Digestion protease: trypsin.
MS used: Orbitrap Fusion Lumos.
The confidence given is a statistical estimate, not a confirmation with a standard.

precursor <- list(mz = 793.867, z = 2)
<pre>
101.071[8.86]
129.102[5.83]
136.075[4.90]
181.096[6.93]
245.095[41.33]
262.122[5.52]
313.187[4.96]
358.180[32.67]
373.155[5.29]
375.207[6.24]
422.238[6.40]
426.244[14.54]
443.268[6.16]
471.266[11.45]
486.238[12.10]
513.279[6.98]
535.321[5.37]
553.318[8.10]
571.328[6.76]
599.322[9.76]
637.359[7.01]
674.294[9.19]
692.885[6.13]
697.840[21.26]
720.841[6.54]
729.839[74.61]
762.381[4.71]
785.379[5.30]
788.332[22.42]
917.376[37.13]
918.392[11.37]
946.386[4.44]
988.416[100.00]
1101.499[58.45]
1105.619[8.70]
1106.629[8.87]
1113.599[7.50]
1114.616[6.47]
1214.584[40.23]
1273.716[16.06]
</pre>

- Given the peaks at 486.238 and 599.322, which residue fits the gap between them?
  Peak-to-peak difference 113.084; matches leucine or isoleucine (L/I), residue mass 113.084.

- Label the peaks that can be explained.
  - 101.07: a2
- 245.10: internal PM(+15.99)
- 358.18: internal PM(+15.99)L
- 373.16: b4
- 422.24: b5-CH4SO
- 426.24: y4
- 471.27: internal PM(+15.99)LL
- 486.24: b5
- 513.28: y5
- 535.32: b6-CH4SO
- 571.33: a6
- 599.32: b6
- 697.84: y13-CH4SO++
- 720.84: y13-H2O++
- 729.84: y13++
- 788.33: y7
- 917.38: y8
- 988.42: y9
- 1101.50: y10
- 1214.58: y11

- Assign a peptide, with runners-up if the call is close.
  GAPM(+15.99)LLAEN(+0.98)C(+57.02)SPGPR
Confidence: fairly high, 90%
Alternative assignments: GAP(+15.99)MLLAEN(+0.98)C(+57.02)SPGPR [very low, 5%]
The peaks do not settle the modification site.

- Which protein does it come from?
  Ciliary microtubule associated protein 1A (CIMAP1A, Q96PU9), residues 55 to 69.